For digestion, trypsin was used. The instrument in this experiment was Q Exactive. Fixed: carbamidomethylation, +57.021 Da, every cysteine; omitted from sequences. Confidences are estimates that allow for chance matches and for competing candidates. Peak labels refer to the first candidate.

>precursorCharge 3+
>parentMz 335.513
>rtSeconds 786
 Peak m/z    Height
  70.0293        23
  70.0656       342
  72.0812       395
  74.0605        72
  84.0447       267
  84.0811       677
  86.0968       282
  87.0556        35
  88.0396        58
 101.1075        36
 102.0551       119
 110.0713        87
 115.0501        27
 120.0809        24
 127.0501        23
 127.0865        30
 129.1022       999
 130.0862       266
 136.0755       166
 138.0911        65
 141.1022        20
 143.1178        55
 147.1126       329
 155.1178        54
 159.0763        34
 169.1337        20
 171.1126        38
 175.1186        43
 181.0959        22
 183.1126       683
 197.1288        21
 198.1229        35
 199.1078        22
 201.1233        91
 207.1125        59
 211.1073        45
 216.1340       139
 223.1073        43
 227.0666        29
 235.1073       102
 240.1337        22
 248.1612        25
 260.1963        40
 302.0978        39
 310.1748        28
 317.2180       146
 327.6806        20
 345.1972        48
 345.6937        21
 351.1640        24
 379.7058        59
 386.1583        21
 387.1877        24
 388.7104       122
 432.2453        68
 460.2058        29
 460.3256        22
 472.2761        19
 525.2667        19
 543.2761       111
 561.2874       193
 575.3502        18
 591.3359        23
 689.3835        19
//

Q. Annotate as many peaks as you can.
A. 147.1126: y1 +K, 74.0605: y1++, 260.1963: y2 +L, 317.2180: y3 +G, 432.2453: y4 +D, 561.2874: y5 +E, 689.3835: y6 +K, 345.1972: y6++, 388.7104: y7++ +S, 129.1022: y1-H2O, 130.0862: y1-NH3, 543.2761: y5-H2O, 379.7058: y7-H2O++, 211.1073: b2-H2O, 102.0551: a1, 201.1233: a2, 302.0978: int EDG, 460.2058: int SKED, 72.0812: imm V, 84.0447: imm E-H2O, 84.0811: imm K-NH3, 86.0968: imm L/I, 88.0396: imm D, 101.1075: imm K

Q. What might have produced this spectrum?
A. EVSKEDGLK
ID confidence: 99%
Close rivals: none

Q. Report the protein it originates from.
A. small monomeric GTPase (MEDL_8410, A0A8S3QD62), residues 130 to 138 (not unique: other genes encoding it, 1).